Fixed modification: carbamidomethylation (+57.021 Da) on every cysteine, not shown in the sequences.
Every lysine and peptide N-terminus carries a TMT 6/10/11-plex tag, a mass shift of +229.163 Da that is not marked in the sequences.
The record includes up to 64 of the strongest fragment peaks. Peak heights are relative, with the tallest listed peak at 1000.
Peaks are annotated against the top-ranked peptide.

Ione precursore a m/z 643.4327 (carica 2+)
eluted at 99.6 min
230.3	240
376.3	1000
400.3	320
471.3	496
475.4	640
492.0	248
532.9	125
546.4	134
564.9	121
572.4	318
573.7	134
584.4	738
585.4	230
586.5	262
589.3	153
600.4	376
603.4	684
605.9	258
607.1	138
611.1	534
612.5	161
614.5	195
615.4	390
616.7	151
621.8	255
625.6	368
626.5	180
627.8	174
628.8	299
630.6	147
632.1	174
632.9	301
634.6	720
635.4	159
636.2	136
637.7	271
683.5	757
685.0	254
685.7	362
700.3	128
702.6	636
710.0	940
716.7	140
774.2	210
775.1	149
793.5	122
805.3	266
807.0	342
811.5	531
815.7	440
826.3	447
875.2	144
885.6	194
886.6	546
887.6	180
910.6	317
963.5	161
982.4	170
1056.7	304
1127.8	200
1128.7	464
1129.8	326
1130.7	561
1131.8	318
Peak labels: 376.3 -> y1 | 683.5 -> b5 | 584.4 -> b4 | 634.6 -> p-H2O²⁺ | 603.4 -> y3 | 475.4 -> y2 | 702.6 -> y4 | 886.6 -> y6 | 811.5 -> b6 | 471.3 -> b3 | 815.7 -> y5 | 400.3 -> b2 | 910.6 -> b7 | 586.5 -> y3-NH3 | 887.6 -> y6+i | 793.5 -> b6-H2O
What it could be:
1) GLALVQVK [0.99]
Calculated mass: 1284.8535 Da | Mass error: -2.1 ppm | Bonds covered: 6 of 7 | Species: Homo sapiens | Residues the ladder does not order: G1-L2

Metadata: Sample source (organism): Homo sapiens. The digestion used trypsin. The spectra come from Orbitrap Fusion Lumos, and fragmentation was by CID. Low-resolution MS/MS; allow 0.5 m/z on fragment masses.